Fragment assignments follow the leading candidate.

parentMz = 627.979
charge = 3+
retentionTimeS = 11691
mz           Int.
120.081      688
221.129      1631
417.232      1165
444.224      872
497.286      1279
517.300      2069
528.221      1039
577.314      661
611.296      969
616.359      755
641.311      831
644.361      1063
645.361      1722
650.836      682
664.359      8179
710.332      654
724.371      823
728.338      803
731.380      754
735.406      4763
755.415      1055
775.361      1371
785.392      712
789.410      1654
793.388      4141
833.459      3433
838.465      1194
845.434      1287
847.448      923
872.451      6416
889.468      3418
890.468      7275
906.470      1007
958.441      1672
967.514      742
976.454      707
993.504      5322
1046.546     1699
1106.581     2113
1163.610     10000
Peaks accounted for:
* 577.314 = y5+
* 793.388 = y7+ +ES
* 906.470 = y8+ +I
* 993.504 = y9+ +S
* 1106.581 = y10+ +I
* 1163.610 = y11+ +G
* 650.836 = y12++ +H
* 724.371 = y13++ +F
* 976.454 = b9+
* 958.441 = b9-H2O+
* 221.129 = a2+
* 120.081 = imm. F
Proposed sequence: TFADFHGISIESSMLAR (0.99)
Chemical formula: C83H128N22O26S | Explained intensity: 34% | Cleavages seen: 8 of 16 | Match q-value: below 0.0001 | Protein match: S1/P1 nuclease (BN1205_032660, B6KMV3) | Location: 387-403 | Taxon: Toxoplasma gondii | Measured neutral mass: 1880.915 Da | Order not shown by the fragments: T1-D4, E11-S12, S13-R17

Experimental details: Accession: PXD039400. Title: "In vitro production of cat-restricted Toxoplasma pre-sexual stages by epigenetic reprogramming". The study's record names Homo sapiens and Toxoplasma gondii RH. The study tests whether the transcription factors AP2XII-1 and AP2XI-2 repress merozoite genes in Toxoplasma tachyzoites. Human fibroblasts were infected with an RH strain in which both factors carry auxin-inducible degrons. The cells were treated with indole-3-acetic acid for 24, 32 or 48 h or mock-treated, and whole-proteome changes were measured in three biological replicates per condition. Conditions of this sample: strain: RH AP2XII-1 mAID / AP2XI-2 mAID; material: infected human foreskin fibroblast cells; genotype: AP2XII-1 and AP2XI-2 conditional double knockdown (auxin-inducible degron); treatment: indole-3-acetic acid (AP2 depletion); time: 48 h; medium: DMEM with 10% fetal bovine serum. The proteins had been digested by trypsin. Tandem mass spectra were obtained on Q Exactive HF.